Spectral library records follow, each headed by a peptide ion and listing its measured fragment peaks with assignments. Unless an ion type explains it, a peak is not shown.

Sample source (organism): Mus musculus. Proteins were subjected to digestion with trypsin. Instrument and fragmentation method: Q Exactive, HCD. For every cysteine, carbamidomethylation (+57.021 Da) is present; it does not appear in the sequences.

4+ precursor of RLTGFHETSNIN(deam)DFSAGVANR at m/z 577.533
BEGIN PEAKS
- (175.119, 119) [y1]
- (200.140, 47) [int. NI-CO]
- (217.097, 70) [int. FS-H2O]
- (228.134, 51) [int. NI]
- (231.061, 73) [int. N(deam)D]
- (235.107, 76) [int. FS]
- (272.134, 50) [y2-NH3]
- (289.161, 60) [y2]
- (315.165, 47) [int. SNI]
- (343.173, 68) [y3-NH3]
- (356.699, 59) [b6(2+)]
- (360.198, 416) [y3]
- (421.218, 145) [b7(2+)]
- (459.268, 168) [y4]
- (471.743, 92) [b8(2+)]
- (506.251, 111) [b9-H2O(2+)]
- (515.260, 62) [b9(2+)]
- (516.289, 999) [y5]
- (547.334, 84) [a5]
- (563.273, 315) [b10-H2O(2+)]
- (572.280, 638) [b10(2+)]
- (575.330, 133) [b5]
- (587.325, 484) [y6]
- (628.822, 389) [b11(2+)]
- (674.358, 459) [y7]
- (686.340, 70) [b12(2+)]
- (686.839, 71) [b12(2+) iso1]
- (712.390, 155) [b6]
- (735.342, 89) [b13-NH3(2+)]
- (743.850, 410) [b13(2+)]
- (821.429, 113) [y8]
- (841.437, 125) [b7]
- (851.892, 106) [b15-H2O(2+)]
- (852.384, 121) [b15-NH3(2+)]
- (924.926, 50) [b17(2+)]
- (942.478, 60) [b8]
- (1143.558, 95) [b10]
END PEAKS
Reliability: 0.98